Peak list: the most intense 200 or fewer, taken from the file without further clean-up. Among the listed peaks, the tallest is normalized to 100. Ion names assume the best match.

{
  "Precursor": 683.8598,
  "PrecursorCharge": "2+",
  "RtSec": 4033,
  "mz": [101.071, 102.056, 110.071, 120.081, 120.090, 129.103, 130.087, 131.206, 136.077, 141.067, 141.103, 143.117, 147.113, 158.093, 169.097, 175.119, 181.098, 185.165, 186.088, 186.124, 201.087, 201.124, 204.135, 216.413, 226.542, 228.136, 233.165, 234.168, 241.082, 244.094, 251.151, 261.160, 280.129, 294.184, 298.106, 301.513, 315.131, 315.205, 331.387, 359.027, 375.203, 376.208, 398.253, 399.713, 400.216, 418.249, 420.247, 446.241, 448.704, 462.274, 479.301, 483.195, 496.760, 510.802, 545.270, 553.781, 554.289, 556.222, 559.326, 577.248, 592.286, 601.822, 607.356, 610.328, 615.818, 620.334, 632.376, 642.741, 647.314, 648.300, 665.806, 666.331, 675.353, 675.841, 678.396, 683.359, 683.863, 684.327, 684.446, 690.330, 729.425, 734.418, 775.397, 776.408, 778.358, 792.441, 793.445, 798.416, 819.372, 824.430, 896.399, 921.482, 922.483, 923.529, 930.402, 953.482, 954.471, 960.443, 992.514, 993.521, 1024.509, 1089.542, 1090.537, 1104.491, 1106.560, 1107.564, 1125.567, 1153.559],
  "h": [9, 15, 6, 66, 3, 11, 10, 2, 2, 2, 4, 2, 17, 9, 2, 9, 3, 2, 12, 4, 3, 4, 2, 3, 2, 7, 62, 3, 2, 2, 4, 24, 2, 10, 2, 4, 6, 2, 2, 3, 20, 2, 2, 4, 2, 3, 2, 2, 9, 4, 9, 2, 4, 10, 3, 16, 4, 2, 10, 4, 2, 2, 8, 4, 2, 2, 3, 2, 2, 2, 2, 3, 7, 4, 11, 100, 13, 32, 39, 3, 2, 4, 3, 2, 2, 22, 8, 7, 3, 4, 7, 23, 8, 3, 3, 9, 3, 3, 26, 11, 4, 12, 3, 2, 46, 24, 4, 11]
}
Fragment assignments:
147.113  y1
294.184  y2
479.301  y3
607.356  y4
678.396  y5
792.441  y6
921.482  y7
992.514  y8
496.760  y8++
1106.560  y9
553.781  y9++
610.328  y10++
261.160  b2
375.203  b3
446.241  b4
129.103  y1-H2O
130.087  y1-NH3
462.274  y3-NH3
1089.542  y9-NH3
545.270  y9-NH3++
233.165  a2
418.249  a4
675.353  p-NH3++
683.863  p++
158.093  int. NA-CO
186.088  int. NA
201.087  int. AE
228.136  int. LN
244.094  int. EN
315.131  int. NAE
101.071  Imm-Q
102.056  Imm-E
120.081  Imm-F
234.168  a2 isotope
376.208  b3 isotope
793.445  y6 isotope
922.483  y7 isotope
993.521  y8 isotope
1090.537  y9-NH3 isotope
1107.564  y9 isotope
Match: FLNAENAQK[+57.0215]FK
Probability correct: 65%
Could also be: FINAENAQK[+57.0215]FK (confidence 20%)
The sequence fits with Ile and with Leu.

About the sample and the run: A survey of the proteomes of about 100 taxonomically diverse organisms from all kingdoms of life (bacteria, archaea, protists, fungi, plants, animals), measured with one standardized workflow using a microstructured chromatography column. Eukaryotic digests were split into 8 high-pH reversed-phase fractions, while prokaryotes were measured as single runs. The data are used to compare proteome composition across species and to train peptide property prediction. Sample details: organism: Gallus gallus; fraction: high-pH fraction 7. Peptides were produced with trypsin as the protease. The measurements used Q Exactive as the mass spectrometer and HCD for fragmentation.